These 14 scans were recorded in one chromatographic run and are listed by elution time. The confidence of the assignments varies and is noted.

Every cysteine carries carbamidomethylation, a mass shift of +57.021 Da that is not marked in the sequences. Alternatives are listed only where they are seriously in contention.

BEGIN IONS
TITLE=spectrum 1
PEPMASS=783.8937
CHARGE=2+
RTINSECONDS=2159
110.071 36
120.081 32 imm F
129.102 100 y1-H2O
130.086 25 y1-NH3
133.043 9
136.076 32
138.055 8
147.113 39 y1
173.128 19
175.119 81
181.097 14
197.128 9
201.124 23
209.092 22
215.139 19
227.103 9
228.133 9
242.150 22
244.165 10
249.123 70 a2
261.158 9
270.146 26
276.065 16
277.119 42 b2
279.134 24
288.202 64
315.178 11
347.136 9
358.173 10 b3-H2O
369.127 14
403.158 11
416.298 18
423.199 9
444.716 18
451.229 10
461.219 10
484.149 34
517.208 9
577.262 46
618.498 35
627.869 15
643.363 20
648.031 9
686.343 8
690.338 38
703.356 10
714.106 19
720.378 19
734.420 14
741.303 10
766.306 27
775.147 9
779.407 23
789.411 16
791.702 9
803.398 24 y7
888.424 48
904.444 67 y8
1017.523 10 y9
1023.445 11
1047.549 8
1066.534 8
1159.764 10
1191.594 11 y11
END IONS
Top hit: EFVSSITGNKDNQK
ID confidence: 90%
Error: +2.7 ppm
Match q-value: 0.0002

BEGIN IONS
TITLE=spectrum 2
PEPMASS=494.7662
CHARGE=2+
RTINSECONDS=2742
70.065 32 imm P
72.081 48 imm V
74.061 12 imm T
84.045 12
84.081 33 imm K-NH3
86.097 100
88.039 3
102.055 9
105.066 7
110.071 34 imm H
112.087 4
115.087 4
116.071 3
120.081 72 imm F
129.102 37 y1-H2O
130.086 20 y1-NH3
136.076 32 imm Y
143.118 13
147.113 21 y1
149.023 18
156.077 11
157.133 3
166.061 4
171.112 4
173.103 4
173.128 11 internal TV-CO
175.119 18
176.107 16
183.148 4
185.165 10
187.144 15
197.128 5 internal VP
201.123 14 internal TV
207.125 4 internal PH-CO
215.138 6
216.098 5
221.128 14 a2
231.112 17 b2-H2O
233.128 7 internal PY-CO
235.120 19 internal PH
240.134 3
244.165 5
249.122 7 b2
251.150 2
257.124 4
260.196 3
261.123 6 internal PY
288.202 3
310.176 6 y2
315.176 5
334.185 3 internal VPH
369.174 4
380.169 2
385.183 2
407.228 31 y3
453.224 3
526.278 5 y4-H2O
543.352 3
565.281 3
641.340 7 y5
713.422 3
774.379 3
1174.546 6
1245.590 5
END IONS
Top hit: FTVPHPYK
ID confidence: 99%
Error: +0.0 ppm
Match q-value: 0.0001

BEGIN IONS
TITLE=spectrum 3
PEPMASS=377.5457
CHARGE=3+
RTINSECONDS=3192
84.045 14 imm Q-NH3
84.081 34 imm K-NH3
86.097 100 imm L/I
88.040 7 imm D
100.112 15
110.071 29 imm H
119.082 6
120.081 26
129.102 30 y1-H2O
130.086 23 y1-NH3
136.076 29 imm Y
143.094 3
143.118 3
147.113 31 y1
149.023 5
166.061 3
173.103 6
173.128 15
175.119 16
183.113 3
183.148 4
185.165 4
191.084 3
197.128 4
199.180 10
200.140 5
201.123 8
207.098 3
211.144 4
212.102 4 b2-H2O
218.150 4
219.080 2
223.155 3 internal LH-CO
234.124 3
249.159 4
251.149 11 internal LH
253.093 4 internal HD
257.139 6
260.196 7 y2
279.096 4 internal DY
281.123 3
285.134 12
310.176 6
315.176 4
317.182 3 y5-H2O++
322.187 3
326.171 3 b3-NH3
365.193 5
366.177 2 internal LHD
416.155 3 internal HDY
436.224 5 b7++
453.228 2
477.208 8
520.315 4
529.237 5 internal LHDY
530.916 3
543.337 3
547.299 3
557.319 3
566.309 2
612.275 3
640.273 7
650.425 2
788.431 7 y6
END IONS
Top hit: TQLHDYLIK
ID confidence: 90%
Error: +1.9 ppm
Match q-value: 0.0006

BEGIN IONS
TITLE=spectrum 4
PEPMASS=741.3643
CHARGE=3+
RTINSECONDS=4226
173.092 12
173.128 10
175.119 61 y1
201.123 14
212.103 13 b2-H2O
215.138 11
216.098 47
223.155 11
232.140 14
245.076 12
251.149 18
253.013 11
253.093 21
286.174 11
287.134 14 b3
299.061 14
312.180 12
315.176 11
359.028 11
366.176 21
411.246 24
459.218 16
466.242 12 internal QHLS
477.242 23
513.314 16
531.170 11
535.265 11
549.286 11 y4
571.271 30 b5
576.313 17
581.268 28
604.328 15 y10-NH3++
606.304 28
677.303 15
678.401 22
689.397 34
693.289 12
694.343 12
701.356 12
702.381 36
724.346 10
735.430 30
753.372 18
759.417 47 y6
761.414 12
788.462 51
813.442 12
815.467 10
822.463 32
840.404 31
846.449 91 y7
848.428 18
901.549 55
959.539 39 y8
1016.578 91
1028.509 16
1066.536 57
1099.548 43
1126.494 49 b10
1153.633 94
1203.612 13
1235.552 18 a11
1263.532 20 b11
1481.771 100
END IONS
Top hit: TQGFHPNSEQHLSPILCTR
ID confidence: 90%
Error: +0.6 ppm
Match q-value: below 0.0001

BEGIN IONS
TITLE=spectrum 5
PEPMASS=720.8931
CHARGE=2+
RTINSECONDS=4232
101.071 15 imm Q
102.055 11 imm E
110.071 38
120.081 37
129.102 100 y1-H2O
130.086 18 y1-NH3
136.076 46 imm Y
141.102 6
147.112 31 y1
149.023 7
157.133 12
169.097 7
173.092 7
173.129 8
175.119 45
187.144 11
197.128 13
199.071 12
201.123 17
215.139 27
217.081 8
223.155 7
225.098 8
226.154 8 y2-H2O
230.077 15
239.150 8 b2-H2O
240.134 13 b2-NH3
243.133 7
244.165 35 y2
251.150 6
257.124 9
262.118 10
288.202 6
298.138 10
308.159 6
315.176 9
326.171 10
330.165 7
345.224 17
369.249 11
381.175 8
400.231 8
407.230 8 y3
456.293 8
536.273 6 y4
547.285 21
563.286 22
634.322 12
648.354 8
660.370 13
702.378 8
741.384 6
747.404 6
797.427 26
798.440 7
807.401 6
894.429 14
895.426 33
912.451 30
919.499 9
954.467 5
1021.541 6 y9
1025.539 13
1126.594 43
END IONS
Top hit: KQYTALSIEYPK
ID confidence: 90%
Error: +3.9 ppm
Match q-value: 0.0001

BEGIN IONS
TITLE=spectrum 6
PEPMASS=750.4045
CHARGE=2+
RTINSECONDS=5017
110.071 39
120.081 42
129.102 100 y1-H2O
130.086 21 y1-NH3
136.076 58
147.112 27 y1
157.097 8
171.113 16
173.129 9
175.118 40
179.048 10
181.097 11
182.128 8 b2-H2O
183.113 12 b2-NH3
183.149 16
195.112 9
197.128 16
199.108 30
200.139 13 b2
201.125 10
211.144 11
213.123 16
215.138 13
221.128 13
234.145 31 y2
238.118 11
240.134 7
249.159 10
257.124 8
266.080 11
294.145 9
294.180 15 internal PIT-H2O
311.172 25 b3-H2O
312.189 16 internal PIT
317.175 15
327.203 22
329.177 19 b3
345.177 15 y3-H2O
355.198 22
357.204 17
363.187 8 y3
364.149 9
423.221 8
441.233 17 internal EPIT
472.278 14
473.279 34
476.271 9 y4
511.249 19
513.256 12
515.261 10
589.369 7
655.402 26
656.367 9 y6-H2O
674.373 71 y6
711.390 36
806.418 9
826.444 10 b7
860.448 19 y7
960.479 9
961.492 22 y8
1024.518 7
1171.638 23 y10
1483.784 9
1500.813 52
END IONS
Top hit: KAEPITWPTLESK
ID confidence: 90%
Error: -5.8 ppm
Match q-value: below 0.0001

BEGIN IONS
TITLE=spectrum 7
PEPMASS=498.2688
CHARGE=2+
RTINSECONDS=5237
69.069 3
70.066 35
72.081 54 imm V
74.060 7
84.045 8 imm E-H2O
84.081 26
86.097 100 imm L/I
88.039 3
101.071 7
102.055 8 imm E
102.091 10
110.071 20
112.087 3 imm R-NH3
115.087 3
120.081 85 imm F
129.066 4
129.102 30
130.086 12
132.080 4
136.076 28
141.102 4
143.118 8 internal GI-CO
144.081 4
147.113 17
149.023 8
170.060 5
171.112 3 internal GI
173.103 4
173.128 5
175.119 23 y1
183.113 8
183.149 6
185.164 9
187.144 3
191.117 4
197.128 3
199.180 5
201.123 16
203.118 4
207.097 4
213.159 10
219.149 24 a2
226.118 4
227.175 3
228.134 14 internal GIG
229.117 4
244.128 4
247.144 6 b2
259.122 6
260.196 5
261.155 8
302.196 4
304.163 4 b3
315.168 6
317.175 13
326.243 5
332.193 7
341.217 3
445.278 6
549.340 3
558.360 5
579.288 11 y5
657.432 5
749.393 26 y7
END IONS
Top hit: FVGIGFAER
ID confidence: 95%
Error: -0.6 ppm
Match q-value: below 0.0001

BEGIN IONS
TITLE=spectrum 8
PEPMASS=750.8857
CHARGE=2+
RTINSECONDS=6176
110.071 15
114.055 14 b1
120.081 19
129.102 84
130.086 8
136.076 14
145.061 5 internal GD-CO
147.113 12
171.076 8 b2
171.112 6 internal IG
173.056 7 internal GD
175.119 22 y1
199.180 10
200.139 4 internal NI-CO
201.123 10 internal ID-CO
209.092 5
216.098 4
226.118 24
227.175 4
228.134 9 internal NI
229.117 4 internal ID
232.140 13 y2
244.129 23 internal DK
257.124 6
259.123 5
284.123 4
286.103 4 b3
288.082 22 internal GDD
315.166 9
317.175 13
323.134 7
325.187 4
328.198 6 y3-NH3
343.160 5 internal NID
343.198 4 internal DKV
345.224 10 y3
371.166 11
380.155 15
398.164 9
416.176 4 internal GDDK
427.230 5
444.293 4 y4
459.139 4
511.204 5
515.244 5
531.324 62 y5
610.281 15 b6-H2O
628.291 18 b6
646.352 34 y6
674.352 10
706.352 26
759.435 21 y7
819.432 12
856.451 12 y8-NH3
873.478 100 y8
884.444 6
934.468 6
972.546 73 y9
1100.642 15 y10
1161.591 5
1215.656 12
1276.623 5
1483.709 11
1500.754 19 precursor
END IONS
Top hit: (+42.01)-AGDDKVNIDSVIGR
ID confidence: 99%
Error: -0.8 ppm
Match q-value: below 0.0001

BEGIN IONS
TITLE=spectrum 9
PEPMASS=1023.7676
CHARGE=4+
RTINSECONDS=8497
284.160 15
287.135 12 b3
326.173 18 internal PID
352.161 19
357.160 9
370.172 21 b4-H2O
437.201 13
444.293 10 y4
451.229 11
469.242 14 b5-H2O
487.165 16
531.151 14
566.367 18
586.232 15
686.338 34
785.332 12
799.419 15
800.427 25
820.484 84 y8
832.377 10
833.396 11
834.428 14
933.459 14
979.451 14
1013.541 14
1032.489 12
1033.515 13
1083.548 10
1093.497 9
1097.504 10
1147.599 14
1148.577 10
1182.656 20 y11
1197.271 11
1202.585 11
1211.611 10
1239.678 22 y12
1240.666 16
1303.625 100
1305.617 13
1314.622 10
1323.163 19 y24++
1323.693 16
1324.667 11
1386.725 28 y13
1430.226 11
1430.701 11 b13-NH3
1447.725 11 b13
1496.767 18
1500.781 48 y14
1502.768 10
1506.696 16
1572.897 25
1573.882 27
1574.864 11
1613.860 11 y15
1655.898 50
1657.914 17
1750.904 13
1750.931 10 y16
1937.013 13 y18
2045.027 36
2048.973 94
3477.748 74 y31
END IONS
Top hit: ANTTVQPIDFFNVSHQEVQSVHLNFGPQHPAAHGVLR
ID confidence: 90%
Error: -2.5 ppm
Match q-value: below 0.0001

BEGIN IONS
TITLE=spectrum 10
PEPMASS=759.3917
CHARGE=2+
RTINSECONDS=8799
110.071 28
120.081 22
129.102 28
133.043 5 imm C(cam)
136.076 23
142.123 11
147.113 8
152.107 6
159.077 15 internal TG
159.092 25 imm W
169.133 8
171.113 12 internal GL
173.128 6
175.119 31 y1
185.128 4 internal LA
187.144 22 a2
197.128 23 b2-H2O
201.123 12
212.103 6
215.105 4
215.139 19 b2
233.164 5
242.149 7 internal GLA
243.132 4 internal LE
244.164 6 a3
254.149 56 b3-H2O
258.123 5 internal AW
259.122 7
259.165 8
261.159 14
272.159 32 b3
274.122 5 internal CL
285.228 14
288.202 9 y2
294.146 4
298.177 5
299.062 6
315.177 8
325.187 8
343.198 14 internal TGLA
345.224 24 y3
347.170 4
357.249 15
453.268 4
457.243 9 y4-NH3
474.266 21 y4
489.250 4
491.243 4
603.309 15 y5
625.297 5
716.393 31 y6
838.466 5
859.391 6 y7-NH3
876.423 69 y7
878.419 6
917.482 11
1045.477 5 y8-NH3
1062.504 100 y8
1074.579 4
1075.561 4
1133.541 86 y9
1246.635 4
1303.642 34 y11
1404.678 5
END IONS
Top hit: LTGLAWCLEEGLR
ID confidence: 99%
Error: -1.3 ppm
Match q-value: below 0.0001

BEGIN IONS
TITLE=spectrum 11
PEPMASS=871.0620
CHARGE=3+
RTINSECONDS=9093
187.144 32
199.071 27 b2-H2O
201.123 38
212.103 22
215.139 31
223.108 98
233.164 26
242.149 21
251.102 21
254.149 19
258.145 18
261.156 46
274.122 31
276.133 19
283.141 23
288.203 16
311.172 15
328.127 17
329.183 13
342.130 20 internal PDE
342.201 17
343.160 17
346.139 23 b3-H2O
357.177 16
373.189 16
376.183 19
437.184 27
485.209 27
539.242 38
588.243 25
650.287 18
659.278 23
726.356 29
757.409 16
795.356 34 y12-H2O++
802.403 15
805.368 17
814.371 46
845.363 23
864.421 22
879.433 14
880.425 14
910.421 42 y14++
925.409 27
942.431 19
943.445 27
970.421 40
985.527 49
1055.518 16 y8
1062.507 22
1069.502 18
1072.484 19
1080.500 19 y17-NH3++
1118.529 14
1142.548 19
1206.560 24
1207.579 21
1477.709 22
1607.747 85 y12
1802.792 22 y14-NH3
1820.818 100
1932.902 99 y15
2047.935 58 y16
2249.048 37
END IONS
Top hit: ESFAEDLPDEFFEHTEEDIRR
ID confidence: 90%
Error: +5.0 ppm
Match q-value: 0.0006

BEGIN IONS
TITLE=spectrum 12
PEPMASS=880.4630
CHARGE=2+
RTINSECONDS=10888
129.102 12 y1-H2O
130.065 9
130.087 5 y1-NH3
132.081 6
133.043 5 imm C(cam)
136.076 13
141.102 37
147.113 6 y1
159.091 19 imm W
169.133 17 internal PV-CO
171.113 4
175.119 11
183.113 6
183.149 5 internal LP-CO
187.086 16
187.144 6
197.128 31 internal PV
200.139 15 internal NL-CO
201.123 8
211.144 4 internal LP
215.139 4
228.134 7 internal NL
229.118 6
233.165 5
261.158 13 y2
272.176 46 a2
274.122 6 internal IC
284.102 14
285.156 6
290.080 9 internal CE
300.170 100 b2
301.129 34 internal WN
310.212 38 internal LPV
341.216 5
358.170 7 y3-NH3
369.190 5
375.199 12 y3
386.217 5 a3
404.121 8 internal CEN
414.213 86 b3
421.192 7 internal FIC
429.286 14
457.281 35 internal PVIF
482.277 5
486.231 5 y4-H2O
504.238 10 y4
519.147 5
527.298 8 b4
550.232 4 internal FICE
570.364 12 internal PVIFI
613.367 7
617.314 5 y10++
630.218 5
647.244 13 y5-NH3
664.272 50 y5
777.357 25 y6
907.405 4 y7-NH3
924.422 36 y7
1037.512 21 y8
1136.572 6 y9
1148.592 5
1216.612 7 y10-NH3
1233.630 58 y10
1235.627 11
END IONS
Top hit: LWNLPVIFICENNK
ID confidence: 99%
Error: -0.7 ppm
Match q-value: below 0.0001

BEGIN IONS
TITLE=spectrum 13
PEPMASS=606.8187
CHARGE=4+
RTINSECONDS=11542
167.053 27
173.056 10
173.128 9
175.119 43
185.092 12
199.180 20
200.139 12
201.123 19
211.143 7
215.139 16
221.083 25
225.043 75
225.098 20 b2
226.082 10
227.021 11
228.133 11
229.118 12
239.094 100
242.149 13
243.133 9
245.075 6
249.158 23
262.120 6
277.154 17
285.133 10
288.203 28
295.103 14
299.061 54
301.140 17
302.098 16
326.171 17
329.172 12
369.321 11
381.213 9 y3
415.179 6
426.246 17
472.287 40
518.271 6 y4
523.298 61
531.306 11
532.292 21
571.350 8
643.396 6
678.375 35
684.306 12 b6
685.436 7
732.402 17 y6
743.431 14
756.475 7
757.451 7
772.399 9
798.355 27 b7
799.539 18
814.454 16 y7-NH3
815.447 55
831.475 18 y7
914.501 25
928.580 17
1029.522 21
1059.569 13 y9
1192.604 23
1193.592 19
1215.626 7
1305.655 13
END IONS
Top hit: SHPSFQNVLQNIDIVLTHFSK
ID confidence: 90%
Error: -5.8 ppm
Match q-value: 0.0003

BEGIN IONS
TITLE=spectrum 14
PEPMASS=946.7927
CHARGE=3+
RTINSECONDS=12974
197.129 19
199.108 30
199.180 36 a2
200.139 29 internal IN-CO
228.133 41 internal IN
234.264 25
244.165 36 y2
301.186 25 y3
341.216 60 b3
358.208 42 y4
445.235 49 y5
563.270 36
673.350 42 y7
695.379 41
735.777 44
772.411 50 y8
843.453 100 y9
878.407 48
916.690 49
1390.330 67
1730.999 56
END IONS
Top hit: LINLDADMFSQMAVDALM(+15.99)AVEVSGGPK
ID confidence: 35%
Alternative assignments: LINLDADM(+15.99)FSQMAVDALMAVEVSGGPK, 30%; LINLDADMFSQM(+15.99)AVDALMAVEVSGGPK, 25%
The fragments leave the site open.

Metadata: Origin (species): Schistosoma mansoni. Conditions of this sample: material: male head; time: adult, 45 days after mouse infection; sex: male. The protein sample was treated with trypsin for digestion.